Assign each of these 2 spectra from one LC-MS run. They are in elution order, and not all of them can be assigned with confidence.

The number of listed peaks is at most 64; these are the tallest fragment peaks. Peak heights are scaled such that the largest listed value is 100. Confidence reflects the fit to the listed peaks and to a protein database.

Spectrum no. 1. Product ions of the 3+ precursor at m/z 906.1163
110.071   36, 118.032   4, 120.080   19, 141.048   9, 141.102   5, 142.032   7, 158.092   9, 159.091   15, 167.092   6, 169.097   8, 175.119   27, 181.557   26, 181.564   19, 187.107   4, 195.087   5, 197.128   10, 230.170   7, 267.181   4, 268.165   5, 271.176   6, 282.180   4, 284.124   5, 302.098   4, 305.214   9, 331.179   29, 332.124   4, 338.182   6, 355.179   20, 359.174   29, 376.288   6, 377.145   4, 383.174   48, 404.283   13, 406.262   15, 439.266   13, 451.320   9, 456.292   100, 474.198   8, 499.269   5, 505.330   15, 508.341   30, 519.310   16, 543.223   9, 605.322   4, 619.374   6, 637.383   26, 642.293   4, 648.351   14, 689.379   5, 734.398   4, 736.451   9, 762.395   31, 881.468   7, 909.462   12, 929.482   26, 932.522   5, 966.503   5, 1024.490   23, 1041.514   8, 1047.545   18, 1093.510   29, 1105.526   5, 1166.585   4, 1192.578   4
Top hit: no peptide assigned

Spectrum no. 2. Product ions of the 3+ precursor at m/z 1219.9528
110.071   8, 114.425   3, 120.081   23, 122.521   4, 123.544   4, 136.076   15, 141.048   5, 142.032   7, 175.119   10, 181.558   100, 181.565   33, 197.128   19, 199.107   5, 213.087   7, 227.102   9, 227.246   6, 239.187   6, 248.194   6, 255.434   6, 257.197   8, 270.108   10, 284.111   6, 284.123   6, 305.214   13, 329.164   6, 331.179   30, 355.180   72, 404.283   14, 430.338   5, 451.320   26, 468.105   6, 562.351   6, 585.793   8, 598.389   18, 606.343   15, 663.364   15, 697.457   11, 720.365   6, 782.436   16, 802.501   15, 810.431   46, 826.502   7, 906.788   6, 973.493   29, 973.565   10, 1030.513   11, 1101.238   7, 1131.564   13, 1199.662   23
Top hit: unknown

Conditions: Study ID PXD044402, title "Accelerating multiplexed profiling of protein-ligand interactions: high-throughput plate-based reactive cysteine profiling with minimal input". Sample organism: Homo sapiens. Conditions of this sample: strain: HEK293T; material: cell lysate; extract: DBIA-labelled cysteine peptides, streptavidin enrichment. Protease for the digest: trypsin. Instrument used: Orbitrap Eclipse. Fragmentation used: HCD.